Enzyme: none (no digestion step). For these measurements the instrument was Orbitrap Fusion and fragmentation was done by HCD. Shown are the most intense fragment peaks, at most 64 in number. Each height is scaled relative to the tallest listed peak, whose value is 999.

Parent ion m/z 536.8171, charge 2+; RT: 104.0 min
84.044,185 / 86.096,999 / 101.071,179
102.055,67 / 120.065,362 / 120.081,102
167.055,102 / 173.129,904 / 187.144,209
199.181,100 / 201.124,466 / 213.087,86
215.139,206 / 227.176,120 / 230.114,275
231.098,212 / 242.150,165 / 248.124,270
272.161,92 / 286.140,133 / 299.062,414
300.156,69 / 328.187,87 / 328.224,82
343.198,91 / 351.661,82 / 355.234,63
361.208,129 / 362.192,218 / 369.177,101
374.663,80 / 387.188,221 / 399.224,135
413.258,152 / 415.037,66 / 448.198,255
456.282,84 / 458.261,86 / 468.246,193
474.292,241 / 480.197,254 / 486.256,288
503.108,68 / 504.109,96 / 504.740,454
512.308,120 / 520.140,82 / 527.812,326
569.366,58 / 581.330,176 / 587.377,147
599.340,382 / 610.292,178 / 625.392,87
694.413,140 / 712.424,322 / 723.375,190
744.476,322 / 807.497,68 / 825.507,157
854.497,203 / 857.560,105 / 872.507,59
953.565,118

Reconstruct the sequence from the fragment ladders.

The 2+ precursor at m/z 536.8171 corresponds to a neutral mass of 1071.620 Da.

y series, C-terminal end first, starting from the mass of water plus a proton (19.018):
y1 120.065: +101.047 = T
y2 248.124: +128.059 = Q
y3 361.208: +113.084 = L/I
y4 474.292: +113.084 = L/I
y5 587.377: +113.085 = L/I
y 872.507: +285.130 = a gap that may be E + R, or V + W (this step gives no order)
Difference between MH+ and the last y ion: 200.12 = a gap that may be L/I + S, or T + V (this step gives no order)

The b ions, taken from the N-terminus, build up from a proton (1.007):
b2 201.124: +200.117 = a gap that may be L/I + S, or T + V (this step gives no order)
b3 272.161: +71.037 = A
b4 387.188: +115.027 = D
b5 486.256: +99.068 = V
b6 599.340: +113.084 = L/I
b7 712.424: +113.084 = L/I
b8 825.507: +113.083 = L/I
b9 953.565: +128.058 = Q
Remaining mass between the last b ion and MH+ - H2O: 101.05 = T

Sequence with mass gaps: (200.117 Da)ADVLLLQT. L is written for L/I.

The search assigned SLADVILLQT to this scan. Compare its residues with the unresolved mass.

The gap of 200.117 is SL, calculated 200.116.
Total: 1071.618 Da calculated, 1071.620 Da from the precursor.

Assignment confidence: 99%
Labelled peaks: 84.044 -> Imm-Q-NH3 | 86.096 -> Imm-L/I | 101.071 -> Imm-Q | 102.055 -> y1-H2O | 120.065 -> y1 | 173.129 -> a2 | 199.181 -> int(IL-CO) | 201.124 -> b2 | 227.176 -> int(IL) | 230.114 -> y2-H2O | 231.098 -> y2-NH3 | 242.150 -> int(LQ) | 248.124 -> y2 | 272.161 -> b3 | 286.140 -> int(ADV) | 300.156 -> int(LAD) | 328.187 -> int(DVI) | 343.198 -> y3-H2O | 355.234 -> int(LLQ) | 361.208 -> y3 | 369.177 -> b4-H2O | 387.188 -> b4 | 399.224 -> int(LADV) | 456.282 -> y4-H2O | 458.261 -> a5 | 468.246 -> b5-H2O | 474.292 -> y4 | 486.256 -> b5 | 527.812 -> parent-H2O 2+ | 569.366 -> y5-H2O | 581.330 -> b6-H2O | 587.377 -> y5 | 599.340 -> b6 | 694.413 -> b7-H2O | 712.424 -> b7 | 807.497 -> b8-H2O | 825.507 -> b8 | 854.497 -> y8-H2O | 872.507 -> y8 | 953.565 -> b9